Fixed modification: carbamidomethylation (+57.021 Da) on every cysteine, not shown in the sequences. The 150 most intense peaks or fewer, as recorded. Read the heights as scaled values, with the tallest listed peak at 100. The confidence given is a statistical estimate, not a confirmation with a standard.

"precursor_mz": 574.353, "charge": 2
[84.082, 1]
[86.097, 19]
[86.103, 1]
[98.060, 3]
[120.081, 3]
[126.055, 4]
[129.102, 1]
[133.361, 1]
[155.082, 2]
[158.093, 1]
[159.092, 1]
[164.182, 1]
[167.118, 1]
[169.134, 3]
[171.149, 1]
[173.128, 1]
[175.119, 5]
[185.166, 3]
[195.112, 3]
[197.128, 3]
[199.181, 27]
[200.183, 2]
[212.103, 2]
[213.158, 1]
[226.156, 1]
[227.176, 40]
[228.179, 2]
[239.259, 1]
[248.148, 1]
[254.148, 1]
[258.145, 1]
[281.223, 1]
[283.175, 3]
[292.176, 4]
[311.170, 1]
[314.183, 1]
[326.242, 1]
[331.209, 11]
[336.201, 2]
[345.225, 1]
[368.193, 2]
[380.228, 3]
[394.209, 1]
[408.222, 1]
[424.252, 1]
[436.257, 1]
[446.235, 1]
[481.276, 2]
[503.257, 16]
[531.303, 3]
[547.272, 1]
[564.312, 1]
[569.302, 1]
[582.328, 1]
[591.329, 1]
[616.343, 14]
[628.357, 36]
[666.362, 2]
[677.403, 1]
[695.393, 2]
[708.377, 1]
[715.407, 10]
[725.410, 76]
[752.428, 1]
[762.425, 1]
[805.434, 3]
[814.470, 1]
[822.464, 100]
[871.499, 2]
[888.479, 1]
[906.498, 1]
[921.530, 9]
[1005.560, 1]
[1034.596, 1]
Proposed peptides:
* ILVPPPWIGR (prob. 0.99)
Formula: C57H90N14O11 | Share of listed intensity explained: 75% | Bonds covered: 7 of 9 | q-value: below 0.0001 | Order taken from the database: I8-G9
What each peak is:
175.119: y_1
345.225: y_3
531.303: y_4
628.357: y_5
725.410: y_6
822.464: y_7
921.530: y_8
227.176: b_2
326.242: b_3
158.093: y_1-NH3
708.377: y_6-NH3
805.434: y_7-NH3
199.181: a_2
167.118: int PP-CO
169.134: int VP-CO
185.166: int LV-CO
195.112: int PP
197.128: int VP
213.158: int LV
591.329: int PPPWI
86.097: imm L/I
159.092: imm W
200.183: a_2 iso1
228.179: b_2 iso1

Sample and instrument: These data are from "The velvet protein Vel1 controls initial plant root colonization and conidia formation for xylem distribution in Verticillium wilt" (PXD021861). Material from Verticillium dahliae JR2 was analysed. Sample details: strain: JR2; material: mycelium; medium: potato dextrose medium; time: 72 h growth; extract: GFP-Trap affinity pull-down. Protease for the digest: trypsin. Source instrument: Q Exactive HF. The software merged each recognised isotope cluster into one peak at charge 1.